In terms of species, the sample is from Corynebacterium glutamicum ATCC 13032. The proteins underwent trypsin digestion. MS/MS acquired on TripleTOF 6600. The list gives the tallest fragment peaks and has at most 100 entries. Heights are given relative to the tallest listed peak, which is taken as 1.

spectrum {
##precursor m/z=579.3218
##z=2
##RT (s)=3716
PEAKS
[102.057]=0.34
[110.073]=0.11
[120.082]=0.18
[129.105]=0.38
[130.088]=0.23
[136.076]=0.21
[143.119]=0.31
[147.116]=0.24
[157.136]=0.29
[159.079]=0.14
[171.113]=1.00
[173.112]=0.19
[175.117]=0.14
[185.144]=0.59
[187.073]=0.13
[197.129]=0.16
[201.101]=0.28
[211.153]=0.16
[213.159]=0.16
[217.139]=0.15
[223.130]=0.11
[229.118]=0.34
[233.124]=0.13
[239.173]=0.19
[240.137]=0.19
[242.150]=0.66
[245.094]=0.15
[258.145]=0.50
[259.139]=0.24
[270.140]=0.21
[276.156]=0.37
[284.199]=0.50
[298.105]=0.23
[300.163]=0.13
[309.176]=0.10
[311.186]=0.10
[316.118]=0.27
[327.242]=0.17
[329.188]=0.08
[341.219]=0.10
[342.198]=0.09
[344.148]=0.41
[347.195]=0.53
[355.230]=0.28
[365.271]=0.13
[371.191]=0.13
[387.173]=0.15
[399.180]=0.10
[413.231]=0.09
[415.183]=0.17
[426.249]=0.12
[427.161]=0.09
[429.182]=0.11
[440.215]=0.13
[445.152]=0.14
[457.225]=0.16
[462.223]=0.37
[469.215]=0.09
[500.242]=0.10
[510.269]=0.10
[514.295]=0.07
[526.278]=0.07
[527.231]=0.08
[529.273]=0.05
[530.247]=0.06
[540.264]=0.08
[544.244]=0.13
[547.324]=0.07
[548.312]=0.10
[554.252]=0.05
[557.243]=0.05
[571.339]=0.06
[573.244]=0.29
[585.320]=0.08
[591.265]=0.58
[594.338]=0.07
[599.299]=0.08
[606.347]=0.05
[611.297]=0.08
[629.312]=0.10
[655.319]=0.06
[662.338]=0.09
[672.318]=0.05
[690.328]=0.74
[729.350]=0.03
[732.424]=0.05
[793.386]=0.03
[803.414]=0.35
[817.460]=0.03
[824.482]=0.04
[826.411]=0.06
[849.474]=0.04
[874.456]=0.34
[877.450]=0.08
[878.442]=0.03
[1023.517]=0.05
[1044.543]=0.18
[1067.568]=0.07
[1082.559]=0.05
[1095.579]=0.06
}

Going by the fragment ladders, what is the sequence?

From precursor m/z 579.3218 and charge 2+, the neutral mass comes to 1156.629 Da.

We read the y series from the C-terminus, starting from water plus a proton (19.018):
y2 276.156: +257.138 = a gap that fits E + K, or R + T (order open)
y3 347.195: +71.039 = A
y4 462.223: +115.028 = D
y5 591.265: +129.042 = E
y6 690.328: +99.063 = V
y7 803.414: +113.086 = L/I
y8 874.456: +71.042 = A
y10 1044.543: +170.087 = a gap that fits A + V, or G + L/I (order open)
Difference between MH+ and the last y ion: 113.09 = L/I

b fragments, read from the N-terminus, starting with one proton (1.007):
b2 171.113: +170.106 = a gap that fits A + V, or G + L/I (order open)
b3 284.199: +113.086 = L/I
b4 355.230: +71.031 = A

The complement of y 1044.543 lies 57.01 from b 171.113: G

Partial sequence: LGLALVEDA<gap 257.138>. Any L could be I.

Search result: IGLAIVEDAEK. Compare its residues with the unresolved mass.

257.138 = EK (calculated 257.138)
The whole peptide comes to 1156.634 Da, against 1156.629 measured.

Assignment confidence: near certain, 99%
Fragment assignments:
y1-NH3: 130.088
a2: 143.119
b2: 171.113
int(GLA): 242.150
y2-H2O: 258.145
y2: 276.156
b3: 284.199
a4: 327.242
y3-H2O: 329.188
int(VED): 344.148
y3: 347.195
b4: 355.230
int(VEDA): 415.183
y4: 462.223
y5-H2O: 573.244
y5: 591.265
y6-H2O: 672.318
y6: 690.328
y7: 803.414
y8: 874.456
y10: 1044.543